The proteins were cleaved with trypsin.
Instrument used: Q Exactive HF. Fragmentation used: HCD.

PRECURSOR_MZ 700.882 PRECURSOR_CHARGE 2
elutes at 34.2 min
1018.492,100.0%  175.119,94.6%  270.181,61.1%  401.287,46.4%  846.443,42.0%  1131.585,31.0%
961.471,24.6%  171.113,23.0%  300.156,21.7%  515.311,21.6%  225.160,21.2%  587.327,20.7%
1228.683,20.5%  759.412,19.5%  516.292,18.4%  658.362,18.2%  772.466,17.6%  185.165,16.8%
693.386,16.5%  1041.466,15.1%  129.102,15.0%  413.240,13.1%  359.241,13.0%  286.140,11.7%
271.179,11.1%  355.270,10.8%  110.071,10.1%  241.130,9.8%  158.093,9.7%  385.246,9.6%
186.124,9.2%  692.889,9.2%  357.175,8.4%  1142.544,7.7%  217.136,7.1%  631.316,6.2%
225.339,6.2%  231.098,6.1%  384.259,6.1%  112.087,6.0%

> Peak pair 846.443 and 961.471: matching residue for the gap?
Subtraction gives 115.028, which matches the residue mass of aspartate (D) (115.027).

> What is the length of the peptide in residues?
15 amino acid residues.

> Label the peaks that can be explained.
112.087 immonium R-NH3, 158.093 y1-NH3, 171.113 b2, 175.119 y1, 270.181 b3, 286.140 internal IGD, 516.292 y5, 587.327 y6, 658.362 y7, 759.412 y8, 846.443 y9, 961.471 y10, 1018.492 y11, 1131.585 y12

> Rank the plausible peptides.
1. LGVIGDSTAAGQGVR	99%

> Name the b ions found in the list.
b2 and b3.